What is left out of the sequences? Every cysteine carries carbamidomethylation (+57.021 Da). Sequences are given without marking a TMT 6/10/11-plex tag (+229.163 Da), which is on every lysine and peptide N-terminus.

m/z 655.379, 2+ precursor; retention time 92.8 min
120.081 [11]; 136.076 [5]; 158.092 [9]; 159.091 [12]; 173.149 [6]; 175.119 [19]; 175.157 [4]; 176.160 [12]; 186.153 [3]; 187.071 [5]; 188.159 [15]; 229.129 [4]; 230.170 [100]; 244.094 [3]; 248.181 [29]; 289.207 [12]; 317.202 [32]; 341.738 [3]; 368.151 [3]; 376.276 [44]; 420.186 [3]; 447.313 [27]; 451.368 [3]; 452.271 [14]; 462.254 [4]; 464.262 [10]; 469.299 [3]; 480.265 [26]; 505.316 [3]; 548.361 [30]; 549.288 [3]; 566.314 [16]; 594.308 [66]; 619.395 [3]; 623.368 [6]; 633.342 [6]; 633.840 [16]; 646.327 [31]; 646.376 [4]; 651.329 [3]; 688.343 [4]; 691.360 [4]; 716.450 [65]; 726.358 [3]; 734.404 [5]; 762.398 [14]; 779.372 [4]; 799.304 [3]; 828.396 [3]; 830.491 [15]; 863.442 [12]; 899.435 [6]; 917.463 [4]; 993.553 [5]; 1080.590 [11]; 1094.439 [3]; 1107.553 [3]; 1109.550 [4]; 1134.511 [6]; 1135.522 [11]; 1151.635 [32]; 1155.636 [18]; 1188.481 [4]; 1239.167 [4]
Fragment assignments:
ion	m/z
Imm-Y	136.08
whole tag	230.17
a1	289.21
b1	317.20
y1	376.28
y2	447.31
a2	452.27
b2-H2O	462.25
b2	480.27
y3	548.36
a3	566.31
b3	594.31
y4	619.40
p-H2O++	646.38
b4	691.36
y5	716.45
a5	734.40
b5	762.40
y6	830.49
b6	863.44
b7-NH3	917.46
y7	993.55
Candidate sequences:
* SYNPATAK | 0.99
Intensity explained: 60%
Cleavages seen: 7 of 7
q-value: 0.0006
From protein: Carbonic anhydrase 1 (CA1, P00915)
Residues: 51-58
Observed mass: 1308.743 Da
Stretches of unproven order: none

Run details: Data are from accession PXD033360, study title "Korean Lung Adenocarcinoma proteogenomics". The sample originates from Homo sapiens. Sample details: material: lung tissue; clinical group: never-smoker lung adenocarcinoma without EGFR or ALK alteration; extract: tryptic peptides, high-pH reversed-phase fraction, global proteome; fraction: 3. Cleaved with trypsin. Precursors were fragmented using HCD; instrument: Q Exactive.